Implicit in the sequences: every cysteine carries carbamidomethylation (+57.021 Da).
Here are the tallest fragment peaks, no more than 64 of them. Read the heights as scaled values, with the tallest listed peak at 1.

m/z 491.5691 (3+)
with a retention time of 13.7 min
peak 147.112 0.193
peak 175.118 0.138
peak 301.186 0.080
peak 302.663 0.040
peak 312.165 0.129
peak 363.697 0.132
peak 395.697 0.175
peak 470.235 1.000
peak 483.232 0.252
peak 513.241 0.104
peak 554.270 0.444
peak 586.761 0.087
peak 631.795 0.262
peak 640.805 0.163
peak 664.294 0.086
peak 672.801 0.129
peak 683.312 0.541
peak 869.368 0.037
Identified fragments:
147.112: y1 +K
301.186: y3 +PG
302.663: y5^2+ +RM[Oxidation]
395.697: y7^2+ +AN[Deamidated]
483.232: b3 +RYY
554.270: b4 +A
683.312: b5 +E
869.368: b7 +AN[Deamidated]
513.241: b8^2+ +R
586.761: b9^2+ +M[Oxidation]
363.697: y7-CH4SO^2+
470.235: p-CH4SO^3+
Sequence: RYYAEAN[Deamidated]RM[Oxidation]PGK (fairly confident, 90%); alternatively RYYAEAN[Deamidated]RMP[Oxidation]GK (doubtful, 10%)
These differ only in where the modification sits.
Modifications: deamidation on N7 and oxidation on M9 | Error: -1.6 ppm | Backbone bonds with an ion: 7 of 11

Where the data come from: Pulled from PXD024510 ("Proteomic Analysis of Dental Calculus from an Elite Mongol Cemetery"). Conditions of this sample: organism: Homo sapiens; material: dental calculus (archaeological); extract: SP3 protein extraction, trypsin digest. Cleaved with trypsin. Run on Q Exactive.